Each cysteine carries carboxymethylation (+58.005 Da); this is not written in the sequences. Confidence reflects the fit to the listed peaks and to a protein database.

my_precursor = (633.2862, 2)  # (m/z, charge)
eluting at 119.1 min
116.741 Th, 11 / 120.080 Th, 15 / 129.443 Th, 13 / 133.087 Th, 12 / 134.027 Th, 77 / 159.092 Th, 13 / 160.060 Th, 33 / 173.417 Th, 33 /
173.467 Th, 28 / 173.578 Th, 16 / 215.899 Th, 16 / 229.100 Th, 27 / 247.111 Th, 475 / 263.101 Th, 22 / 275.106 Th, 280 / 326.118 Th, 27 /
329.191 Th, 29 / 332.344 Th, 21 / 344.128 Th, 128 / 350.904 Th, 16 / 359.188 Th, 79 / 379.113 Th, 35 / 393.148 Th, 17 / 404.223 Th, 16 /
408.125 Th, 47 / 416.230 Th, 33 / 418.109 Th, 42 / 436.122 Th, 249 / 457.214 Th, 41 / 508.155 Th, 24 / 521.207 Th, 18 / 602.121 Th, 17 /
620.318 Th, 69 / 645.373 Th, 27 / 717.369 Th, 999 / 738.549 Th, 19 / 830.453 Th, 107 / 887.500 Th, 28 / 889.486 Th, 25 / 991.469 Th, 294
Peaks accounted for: 329.191: y3 | 416.230: y4 | 620.318: y6 | 717.369: y7 | 359.188: y7²⁺ | 830.453: y8 | 991.469: y9 | 275.106: b2 | 436.122: b3 | 418.109: b3-H2O | 134.027: a1 | 247.111: a2 | 408.125: a3 | 120.080: immonium F
Rank 1: CLCLPGFSGPR
Estimated probability: 99%
Elemental formula: C54H84N14O17S2
Monoisotopic mass: 1264.5580 Da
Precursor error: -0.1 ppm
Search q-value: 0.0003
Protein: Basement membrane-specific heparan sulfate proteoglycan core protein (Hspg2, Q05793)
Position in protein: 3481-3491
Neutral mass: 1264.558 Da
Residues the ladder does not order: C1-L2, G6-F7, G9-R11

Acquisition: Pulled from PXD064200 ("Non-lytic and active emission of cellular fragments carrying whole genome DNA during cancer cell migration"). The material is from Mus musculus. The protease here was trypsin. Which instrument? Orbitrap Fusion.